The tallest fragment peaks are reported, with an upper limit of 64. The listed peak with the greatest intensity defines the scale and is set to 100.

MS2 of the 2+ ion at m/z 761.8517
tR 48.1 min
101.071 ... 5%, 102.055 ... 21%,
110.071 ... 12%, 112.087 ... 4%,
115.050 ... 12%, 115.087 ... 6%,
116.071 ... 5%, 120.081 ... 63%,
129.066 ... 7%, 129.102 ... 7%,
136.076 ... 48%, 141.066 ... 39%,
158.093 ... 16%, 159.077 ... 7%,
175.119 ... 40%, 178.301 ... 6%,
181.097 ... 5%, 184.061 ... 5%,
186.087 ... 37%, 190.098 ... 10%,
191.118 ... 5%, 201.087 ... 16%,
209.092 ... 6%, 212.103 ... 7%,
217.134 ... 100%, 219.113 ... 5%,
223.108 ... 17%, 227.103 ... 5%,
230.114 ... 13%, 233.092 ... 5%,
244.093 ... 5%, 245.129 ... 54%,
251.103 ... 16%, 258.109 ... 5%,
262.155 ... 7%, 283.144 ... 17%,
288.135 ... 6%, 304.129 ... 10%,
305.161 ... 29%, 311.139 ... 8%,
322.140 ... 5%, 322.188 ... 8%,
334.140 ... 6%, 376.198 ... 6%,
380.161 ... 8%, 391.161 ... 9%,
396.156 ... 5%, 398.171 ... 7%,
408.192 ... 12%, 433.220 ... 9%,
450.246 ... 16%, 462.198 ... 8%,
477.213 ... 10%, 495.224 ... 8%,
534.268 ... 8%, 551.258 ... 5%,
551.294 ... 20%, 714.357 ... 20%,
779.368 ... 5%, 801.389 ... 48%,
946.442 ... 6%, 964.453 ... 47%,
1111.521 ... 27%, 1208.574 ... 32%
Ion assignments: int. GA-CO = 101.071; imm E = 102.055; imm R-NH3 = 112.087; b2 = 115.050; imm F = 120.081; int. GA = 129.066; imm Y = 136.076; int. TG-H2O = 141.066; a3 = 158.093; int. TG = 159.077; y1 = 175.119; b3 = 186.087; int. AF-CO = 191.118; int. AE = 201.087; int. EP-H2O = 209.092; int. TGA-H2O = 212.103; int. PF-CO = 217.134; int. AF = 219.113; int. YS-CO = 223.108; int. EP = 227.103; int. TGA = 230.114; int. YS-H2O = 233.092; int. PF = 245.129; int. YS = 251.103; int. GAE = 258.109; int. FY-CO = 283.144; int. YTG-H2O = 304.129; y2-NH3 = 305.161; int. FY = 311.139; int. YTG = 322.140; y2 = 322.188; y3-NH3 = 376.198; int. FYS-H2O = 380.161; int. FYS = 398.171; int. PFY = 408.192; y4-NH3 = 433.220; y4 = 450.246; int. PFYS = 495.224; y5-NH3 = 534.268; y5 = 551.294; y6 = 714.357; y7 = 801.389; y8-H2O = 946.442; y8 = 964.453; y9 = 1111.521; y10 = 1208.574
Rank 1: GGAEPFYSYTGAFR [0.99]
Modified residues: none
Calculated monoisotopic mass: 1521.6888 Da
Mass error: +0.0 ppm
Bonds covered: 11 of 13
Source protein: Transferrin-like domain-containing protein (O3P69_000894, A0AAW0UVA1)
Residues: 579-592
Neutral mass: 1521.689 Da

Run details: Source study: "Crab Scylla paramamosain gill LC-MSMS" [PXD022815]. Source organism: Scylla paramamosain. enzyme=trypsin. Acquisition: HCD on Orbitrap Fusion Lumos.